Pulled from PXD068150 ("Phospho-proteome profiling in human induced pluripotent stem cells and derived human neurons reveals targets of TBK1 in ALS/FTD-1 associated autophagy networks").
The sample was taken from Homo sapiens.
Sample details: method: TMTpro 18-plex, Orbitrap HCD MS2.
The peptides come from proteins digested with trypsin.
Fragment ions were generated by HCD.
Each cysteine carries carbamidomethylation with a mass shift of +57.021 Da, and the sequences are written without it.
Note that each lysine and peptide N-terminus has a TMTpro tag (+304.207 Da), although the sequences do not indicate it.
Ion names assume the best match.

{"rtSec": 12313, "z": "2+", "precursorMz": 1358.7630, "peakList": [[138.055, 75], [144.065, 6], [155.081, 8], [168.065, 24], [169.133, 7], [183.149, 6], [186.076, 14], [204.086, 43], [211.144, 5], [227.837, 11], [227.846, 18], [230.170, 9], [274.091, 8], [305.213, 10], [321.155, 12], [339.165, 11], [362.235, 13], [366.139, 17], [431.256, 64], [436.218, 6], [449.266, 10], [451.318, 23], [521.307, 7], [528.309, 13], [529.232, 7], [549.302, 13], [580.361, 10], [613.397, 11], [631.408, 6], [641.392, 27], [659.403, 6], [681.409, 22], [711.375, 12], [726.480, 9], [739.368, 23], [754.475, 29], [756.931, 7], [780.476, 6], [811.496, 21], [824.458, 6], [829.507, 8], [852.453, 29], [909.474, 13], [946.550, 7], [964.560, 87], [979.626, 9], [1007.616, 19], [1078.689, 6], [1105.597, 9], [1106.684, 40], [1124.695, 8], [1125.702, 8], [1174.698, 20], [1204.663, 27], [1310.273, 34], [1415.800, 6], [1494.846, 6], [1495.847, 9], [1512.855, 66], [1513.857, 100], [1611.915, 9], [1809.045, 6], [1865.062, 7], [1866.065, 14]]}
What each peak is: 451.318 is y1 | 580.361 is y2 | 681.409 is y3 | 780.476 is y4 | 964.560 is y6 | 1174.698 is y8 | 1415.800 is y11 | 1512.855 is y12 | 756.931 is y12²⁺ | 1611.915 is y13 | 1865.062 is y16 | 362.235 is b1 | 529.232 is b2 | 739.368 is b4 | 852.453 is b5 | 909.474 is b6 | 1105.597 is b8 | 1204.663 is b9 | 946.550 is y6-H2O | 1494.846 is y12-H2O | 431.256 is b2-H3PO4 | 528.309 is b3-H3PO4 | 641.392 is b4-H3PO4 | 754.475 is b5-H3PO4 | 811.496 is b6-H3PO4 | 1007.616 is b8-H3PO4 | 1106.684 is b9-H3PO4 | 711.375 is a4 | 824.458 is a5 | 155.081 is internal GP | 183.149 is internal PL-CO | 211.144 is internal PL | 339.165 is internal PGPS | 436.218 is internal PGPSP | 549.302 is internal PGPSPI | 305.213 is intact tag | 1495.847 is y12-H2O iso1 | 1513.857 is y12 iso1 | 1866.065 is y16 iso1
Leading candidate: GS(+79.97)PLLGPVVPGPSPIPSVTEK
Probability correct: 0.99
Elemental formula: C109[13C]14H205N24[15N]4O37P
Theoretical neutral mass: 2715.5109 Da
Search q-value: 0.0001
Taxon: Homo sapiens
Precursor neutral mass: 2715.511 Da